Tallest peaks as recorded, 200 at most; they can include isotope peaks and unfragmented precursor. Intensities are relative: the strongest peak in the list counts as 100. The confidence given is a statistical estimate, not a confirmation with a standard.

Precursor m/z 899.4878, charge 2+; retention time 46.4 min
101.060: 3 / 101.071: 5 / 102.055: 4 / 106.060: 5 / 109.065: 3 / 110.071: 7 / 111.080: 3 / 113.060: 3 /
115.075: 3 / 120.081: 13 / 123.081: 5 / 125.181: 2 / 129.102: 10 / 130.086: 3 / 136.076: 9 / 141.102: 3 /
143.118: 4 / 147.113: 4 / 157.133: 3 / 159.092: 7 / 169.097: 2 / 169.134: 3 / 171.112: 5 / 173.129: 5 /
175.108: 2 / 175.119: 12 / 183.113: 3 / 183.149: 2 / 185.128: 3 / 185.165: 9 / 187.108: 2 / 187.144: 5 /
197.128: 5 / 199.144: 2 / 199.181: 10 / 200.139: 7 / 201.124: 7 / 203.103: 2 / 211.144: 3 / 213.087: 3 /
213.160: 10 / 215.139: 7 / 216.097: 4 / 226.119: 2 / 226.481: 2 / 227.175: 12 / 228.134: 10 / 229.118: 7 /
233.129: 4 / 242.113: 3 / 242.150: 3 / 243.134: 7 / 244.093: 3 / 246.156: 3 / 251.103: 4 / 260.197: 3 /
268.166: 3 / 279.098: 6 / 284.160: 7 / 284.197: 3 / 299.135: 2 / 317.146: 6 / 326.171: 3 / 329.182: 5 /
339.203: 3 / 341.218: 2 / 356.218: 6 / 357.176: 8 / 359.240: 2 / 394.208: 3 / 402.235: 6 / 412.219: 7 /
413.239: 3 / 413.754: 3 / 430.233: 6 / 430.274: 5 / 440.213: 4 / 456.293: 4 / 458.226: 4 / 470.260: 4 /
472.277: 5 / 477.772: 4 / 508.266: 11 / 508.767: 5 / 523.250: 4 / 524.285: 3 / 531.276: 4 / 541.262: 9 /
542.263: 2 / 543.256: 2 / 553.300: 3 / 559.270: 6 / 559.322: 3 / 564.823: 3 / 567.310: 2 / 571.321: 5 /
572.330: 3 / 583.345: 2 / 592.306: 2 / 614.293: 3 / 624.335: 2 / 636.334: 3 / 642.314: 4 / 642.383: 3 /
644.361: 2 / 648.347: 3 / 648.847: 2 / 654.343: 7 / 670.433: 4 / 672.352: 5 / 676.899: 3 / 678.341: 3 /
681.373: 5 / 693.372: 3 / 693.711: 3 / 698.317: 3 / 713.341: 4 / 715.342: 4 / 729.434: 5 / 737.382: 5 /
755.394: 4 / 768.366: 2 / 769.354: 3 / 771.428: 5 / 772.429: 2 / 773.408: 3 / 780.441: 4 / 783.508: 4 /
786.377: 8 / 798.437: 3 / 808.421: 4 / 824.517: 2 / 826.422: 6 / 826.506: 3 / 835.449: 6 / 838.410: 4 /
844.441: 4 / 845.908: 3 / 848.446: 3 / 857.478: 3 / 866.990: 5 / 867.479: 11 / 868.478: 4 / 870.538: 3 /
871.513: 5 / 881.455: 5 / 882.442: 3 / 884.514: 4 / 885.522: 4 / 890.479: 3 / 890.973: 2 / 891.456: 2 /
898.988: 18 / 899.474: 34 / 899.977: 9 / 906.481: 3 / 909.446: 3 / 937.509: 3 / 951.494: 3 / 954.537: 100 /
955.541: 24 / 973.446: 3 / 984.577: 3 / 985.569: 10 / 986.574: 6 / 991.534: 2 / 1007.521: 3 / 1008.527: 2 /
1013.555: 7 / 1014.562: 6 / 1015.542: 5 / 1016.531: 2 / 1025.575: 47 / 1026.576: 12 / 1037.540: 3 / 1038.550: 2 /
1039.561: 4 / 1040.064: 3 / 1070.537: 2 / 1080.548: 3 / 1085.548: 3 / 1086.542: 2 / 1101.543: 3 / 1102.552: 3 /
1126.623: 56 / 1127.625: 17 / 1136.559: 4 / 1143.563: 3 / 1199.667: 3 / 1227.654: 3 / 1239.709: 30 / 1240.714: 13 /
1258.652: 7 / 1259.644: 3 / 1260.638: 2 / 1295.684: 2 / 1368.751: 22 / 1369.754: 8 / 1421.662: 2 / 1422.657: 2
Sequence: TTGGLELTAPQGLEALAR (high)
PTMs: none | Chemical formula: C77H132N22O27 | Precursor error: -1.2 ppm | Share of listed intensity explained: 46% | Bond coverage: 13 of 17 | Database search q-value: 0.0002 | From protein: AraC family transcriptional regulator (C0Q91_22055, A0A2A2UNT4) | Location: 71-88 | Species: Streptomyces albidoflavus | Precursor neutral mass: 1796.961 Da
Ions assigned:
ion	m/z
imm Q	101.071
imm E	102.055
int(AP-CO)	141.102
int(GL-CO)	143.118
int(AL-CO)	157.133
int(AP)	169.097
int(GL)	171.112
a2	175.108
y1	175.119
int(AL)	185.128
int(LT-CO)	187.144
int(LT-H2O)	197.128
b2	203.103
int(LT)	215.139
int(TGG)	216.097
int(PQ)	226.119
int(GGL)	228.134
b3-H2O	242.113
int(LE)	243.134
y2	246.156
b4-H2O	299.135
b4	317.146
int(TGGL)	329.182
int(LEL)	356.218
int(GGLE)	357.176
y3	359.240
a5	402.235
b5-H2O	412.219
int(GLEL)	413.239
b5	430.233
y4	430.274
y9++	477.772
a6	531.276
b6-H2O	541.262
b6-H2O isotope	542.263
b6	559.270
y5	559.322
a7	644.361
b7-H2O	654.343
b7	672.352
b8-H2O	755.394
b8	773.408
y16++	798.437
b9	844.441
y8	857.478
prec-H2O++	890.479
prec-H2O++ isotope	890.973
y9-NH3	937.509
y9	954.537
y9 isotope	955.541
y10	1025.575
y10 isotope	1026.576
y11	1126.623
y11 isotope	1127.625
y12	1239.709
y12 isotope	1240.714
y13	1368.751
y13 isotope	1369.754

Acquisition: The digest was prepared with trypsin. Run on Orbitrap Exploris 480, fragmented with HCD.